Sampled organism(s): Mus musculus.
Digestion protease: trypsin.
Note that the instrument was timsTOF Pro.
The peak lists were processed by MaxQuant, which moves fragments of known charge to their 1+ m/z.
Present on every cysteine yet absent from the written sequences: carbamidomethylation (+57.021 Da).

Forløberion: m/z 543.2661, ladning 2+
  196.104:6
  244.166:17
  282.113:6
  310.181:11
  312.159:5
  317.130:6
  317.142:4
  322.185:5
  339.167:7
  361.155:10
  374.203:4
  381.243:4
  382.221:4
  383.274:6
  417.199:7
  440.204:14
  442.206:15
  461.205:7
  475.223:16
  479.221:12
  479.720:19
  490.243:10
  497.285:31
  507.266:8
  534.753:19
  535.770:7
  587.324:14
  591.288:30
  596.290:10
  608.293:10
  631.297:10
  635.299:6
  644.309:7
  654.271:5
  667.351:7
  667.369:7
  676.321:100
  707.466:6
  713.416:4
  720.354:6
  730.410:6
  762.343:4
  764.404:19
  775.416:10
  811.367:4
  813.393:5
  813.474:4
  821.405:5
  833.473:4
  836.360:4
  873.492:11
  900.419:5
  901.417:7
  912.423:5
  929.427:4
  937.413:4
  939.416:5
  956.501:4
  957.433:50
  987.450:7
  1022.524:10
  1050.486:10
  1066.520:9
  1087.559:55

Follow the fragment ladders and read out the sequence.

Given a precursor m/z of 543.2661 and a charge of 2+, the neutral mass equals 1084.518 Da.

y series read C-terminus first; origin at water plus a proton (19.018):
y? 490.243: +471.225 = unidentified residues
y? 676.321: +186.078 = W
y? 813.393: +137.072 = H
y? 900.419: +87.026 = S
y? 957.433: +57.014 = G
Step from the last y ion to MH+: 128.09 = K

The steps fix KGSHW[471.225], where a mass stands for residues that they leave open.

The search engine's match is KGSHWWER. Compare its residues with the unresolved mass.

471.225 Da is WER, whose residues add up to 471.223.
Calculated mass 1084.520 Da; observed 1084.518 Da.

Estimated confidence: 0.98
Matched peaks: 490.243 y3, 676.321 y4, 813.393 y5, 900.419 y6, 957.433 y7, 479.221 y7²⁺, 596.290 b5, 939.416 y7-H2O, 534.753 p-NH3²⁺